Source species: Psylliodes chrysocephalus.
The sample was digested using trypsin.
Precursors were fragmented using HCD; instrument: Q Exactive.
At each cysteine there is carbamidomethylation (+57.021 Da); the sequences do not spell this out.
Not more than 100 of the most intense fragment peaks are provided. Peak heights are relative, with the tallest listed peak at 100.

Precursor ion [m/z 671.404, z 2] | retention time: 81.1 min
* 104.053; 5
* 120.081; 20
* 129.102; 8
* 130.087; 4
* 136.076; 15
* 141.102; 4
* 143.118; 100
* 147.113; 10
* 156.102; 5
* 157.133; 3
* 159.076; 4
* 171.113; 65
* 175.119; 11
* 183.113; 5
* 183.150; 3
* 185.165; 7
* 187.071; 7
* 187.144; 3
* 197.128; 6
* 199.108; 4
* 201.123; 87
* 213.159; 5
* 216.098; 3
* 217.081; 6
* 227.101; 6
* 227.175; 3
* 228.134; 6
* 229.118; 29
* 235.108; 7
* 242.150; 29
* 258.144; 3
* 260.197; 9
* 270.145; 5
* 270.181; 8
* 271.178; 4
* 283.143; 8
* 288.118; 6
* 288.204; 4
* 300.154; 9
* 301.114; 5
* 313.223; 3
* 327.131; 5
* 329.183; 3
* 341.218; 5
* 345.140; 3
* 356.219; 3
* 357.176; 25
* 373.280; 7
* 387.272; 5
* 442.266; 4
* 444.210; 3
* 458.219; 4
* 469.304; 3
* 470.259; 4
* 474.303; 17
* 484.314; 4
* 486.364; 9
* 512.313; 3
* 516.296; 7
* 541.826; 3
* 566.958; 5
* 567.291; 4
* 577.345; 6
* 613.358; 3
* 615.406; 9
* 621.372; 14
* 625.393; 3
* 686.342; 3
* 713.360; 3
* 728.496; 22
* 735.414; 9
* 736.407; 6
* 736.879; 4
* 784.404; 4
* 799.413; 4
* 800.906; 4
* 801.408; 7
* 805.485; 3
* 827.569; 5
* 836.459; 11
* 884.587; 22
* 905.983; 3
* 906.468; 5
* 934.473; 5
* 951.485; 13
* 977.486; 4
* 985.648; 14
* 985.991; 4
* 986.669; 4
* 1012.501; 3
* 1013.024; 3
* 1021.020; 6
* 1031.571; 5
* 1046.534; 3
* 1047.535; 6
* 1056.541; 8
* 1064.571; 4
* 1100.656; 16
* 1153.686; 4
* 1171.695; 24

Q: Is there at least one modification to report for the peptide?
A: No, nothing to report.

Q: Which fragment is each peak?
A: 147.11 [y1] | 260.20 [y2] | 373.28 [y3] | 486.36 [y4] | 615.41 [y5] | 728.50 [y6] | 827.57 [y7] | 884.59 [y8] | 1100.66 [y10] | 1171.70 [y11] | 171.11 [b2] | 242.15 [b3] | 357.18 [b4] | 458.22 [b5] | 129.10 [y1-H2O] | 130.09 [y1-NH3] | 484.31 [y9-H2O(2+)] | 541.83 [y10-H2O(2+)] | 1153.69 [y11-H2O] | 577.35 [y11-H2O(2+)] | 143.12 [a2] | 329.18 [a4] | 159.08 [TG internal] | 185.17 [VL-CO internal] | 187.07 [AD internal] | 213.16 [VL internal] | 217.08 [DT internal] | 227.18 [LL internal] | 258.14 [TGV internal] | 270.18 [GVL internal] | 288.12 [ADT internal] | 300.15 [IAD internal] | 345.14 [ADTG internal] | 356.22 [LEL internal] | 469.30 [LELL internal]

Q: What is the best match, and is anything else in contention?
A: GIADTGVLELLLK [0.99]

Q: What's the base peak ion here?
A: It is a2 at m/z 143.118: the first 2 residues (GI), charge 1+, minus CO.

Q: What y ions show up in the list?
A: y1, y2, y3, y4, y5, y6, y7, y8, y10 and y11.

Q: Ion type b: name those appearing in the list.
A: b2, b3, b4 and b5.